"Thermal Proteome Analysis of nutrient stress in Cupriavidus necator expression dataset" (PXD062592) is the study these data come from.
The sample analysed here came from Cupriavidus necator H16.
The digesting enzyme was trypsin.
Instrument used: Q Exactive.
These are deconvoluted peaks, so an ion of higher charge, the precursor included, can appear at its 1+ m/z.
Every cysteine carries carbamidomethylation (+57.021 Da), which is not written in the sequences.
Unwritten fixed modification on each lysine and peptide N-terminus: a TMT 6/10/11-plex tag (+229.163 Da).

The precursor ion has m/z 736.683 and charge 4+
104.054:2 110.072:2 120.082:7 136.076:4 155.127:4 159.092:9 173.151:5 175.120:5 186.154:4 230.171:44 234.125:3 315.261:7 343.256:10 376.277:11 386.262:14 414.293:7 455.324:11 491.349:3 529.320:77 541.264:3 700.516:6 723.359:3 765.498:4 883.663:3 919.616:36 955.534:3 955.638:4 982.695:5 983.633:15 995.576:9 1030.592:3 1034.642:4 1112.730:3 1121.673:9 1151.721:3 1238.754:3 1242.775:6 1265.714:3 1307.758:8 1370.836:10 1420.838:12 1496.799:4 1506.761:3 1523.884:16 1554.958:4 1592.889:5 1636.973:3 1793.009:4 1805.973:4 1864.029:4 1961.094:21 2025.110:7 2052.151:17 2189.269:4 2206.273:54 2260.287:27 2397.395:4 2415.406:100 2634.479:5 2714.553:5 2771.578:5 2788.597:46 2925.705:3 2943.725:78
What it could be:
#1 LADPKPASLGDIWSDWKK | 99%
Intensity explained: 63%; Bond coverage: 14 of 17; From protein: Hypothetical lipoprotein (H16_B2304, Q0JYT8); Residues: 47-64; Species: Cupriavidus necator; Observed mass: 2942.703 Da; Peptide ends: one end was not made by the enzyme
Annotated peaks: imm. W 159.092 | intact tag 230.171 | a1 315.261 | b1 343.256 | y1 376.277 | b2 414.293 | b3 529.320 | int(PASLGD) 541.264 | y3 919.616 | a5 955.638 | b5 983.633 | y4 1034.642 | y5 1121.673 | b7 1151.721 | b8 1238.754 | y16++ 1265.714 | y6 1307.758 | y7 1420.838 | b11 1523.884 | y9 1592.889 | b12 1636.973 | y11 1793.009 | y12 1864.029 | y13 1961.094 | b15 2025.110 | y15-H2O 2397.395 | y15 2415.406 | precursor 2943.725